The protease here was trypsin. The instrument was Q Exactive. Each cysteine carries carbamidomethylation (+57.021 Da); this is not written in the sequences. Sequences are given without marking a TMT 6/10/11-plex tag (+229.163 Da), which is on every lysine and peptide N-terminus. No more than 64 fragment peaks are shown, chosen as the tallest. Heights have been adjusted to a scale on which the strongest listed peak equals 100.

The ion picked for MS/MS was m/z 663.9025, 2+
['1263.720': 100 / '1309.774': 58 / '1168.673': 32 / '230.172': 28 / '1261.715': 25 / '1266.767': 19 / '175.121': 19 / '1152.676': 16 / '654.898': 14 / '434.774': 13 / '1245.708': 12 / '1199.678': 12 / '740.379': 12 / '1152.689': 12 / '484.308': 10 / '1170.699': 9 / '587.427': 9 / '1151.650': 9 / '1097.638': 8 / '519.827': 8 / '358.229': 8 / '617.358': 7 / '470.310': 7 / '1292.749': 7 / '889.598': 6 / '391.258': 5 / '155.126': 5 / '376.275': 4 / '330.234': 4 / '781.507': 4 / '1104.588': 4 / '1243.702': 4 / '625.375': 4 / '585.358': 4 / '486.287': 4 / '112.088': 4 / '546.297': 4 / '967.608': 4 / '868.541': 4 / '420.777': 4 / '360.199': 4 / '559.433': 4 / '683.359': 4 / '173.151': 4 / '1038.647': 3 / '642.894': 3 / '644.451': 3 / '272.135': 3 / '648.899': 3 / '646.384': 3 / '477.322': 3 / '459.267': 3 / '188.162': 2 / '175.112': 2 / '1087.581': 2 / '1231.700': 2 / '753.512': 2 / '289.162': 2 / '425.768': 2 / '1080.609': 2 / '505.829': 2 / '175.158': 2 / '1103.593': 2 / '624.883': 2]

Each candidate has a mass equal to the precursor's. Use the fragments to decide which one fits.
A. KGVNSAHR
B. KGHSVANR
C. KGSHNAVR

Option B, KGHSVANR. Ion types: b and y; matched: 6 for A, 17 for B and 9 for C.

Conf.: 99%
Peak assignments: imm R-NH3 112.088, y1 175.121, cleaved tag 230.172, y2-NH3 272.135, y2 289.162, y3 360.199, b4-H2O 2+ 425.768, b4 2+ 434.774, y4 459.267, b5 2+ 484.308, b6 2+ 519.827, y5 546.297, a1 559.433, b1 587.427, b2 644.451, p-H2O 2+ 654.898, y6 683.359, y7 740.379, a3 753.512, b3 781.507, b4 868.541, b5 967.608, b6 1038.647, b7 1152.689